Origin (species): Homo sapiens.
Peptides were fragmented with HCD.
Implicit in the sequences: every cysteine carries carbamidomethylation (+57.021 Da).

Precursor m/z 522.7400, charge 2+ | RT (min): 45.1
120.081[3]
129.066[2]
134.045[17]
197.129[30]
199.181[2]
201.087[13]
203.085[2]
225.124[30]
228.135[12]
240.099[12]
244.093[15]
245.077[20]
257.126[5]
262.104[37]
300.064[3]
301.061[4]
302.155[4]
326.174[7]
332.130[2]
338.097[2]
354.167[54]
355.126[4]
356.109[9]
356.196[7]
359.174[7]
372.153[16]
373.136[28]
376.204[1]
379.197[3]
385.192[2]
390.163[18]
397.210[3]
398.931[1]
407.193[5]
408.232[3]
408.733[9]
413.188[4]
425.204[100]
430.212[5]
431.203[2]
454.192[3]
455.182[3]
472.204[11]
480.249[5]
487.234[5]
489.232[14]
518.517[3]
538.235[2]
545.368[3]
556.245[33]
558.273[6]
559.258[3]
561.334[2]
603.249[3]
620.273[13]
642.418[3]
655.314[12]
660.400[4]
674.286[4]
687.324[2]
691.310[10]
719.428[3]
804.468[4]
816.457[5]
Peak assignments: 134.045 (y1), 262.104 (y2), 390.163 (y3), 489.232 (y4), 620.273 (y5), 691.310 (y6), 225.124 (b2), 354.167 (b3), 425.204 (b4), 556.245 (b5), 655.314 (b6), 244.093 (y2-H2O), 245.077 (y2-NH3), 372.153 (y3-H2O), 373.136 (y3-NH3), 472.204 (y4-NH3), 603.249 (y5-NH3), 674.286 (y6-NH3), 407.193 (b4-H2O), 538.235 (b5-H2O), 197.129 (a2), 326.174 (a3), 397.210 (a4), 201.087 (internal EA), 203.085 (internal AM), 228.135 (internal VQ), 257.126 (internal QQ), 302.155 (internal AMV), 332.130 (internal EAM), 356.196 (internal VQQ), 359.174 (internal MVQ), 430.212 (internal AMVQ), 487.234 (internal MVQQ)
Ranking: {"(pyro)-QLEAMVQQD": "99%"}
Modifications: cyclisation to pyroglutamate on the N-terminus; Matched intensity: 83%; Bonds covered: 7 of 8